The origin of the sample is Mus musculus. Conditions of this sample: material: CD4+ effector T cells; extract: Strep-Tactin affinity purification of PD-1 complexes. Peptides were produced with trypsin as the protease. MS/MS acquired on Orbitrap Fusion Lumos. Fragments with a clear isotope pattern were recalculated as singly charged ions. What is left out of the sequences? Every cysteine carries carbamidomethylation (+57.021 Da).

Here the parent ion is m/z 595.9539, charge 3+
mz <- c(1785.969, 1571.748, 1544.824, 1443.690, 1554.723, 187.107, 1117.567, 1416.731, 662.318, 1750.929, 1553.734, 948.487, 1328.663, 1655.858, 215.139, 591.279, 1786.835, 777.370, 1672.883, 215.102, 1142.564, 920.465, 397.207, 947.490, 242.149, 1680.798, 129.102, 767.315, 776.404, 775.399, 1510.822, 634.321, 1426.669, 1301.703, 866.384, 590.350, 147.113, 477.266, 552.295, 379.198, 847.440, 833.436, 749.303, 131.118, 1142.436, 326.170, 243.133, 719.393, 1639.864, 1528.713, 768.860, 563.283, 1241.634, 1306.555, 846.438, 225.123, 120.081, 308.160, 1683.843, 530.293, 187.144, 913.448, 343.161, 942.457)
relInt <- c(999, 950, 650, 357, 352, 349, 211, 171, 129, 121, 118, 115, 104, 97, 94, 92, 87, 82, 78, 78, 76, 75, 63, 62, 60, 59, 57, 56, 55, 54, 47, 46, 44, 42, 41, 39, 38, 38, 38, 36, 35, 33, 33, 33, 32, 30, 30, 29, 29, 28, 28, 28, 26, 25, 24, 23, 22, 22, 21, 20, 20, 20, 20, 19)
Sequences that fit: not identified
Precursor neutral mass: 1784.840 Da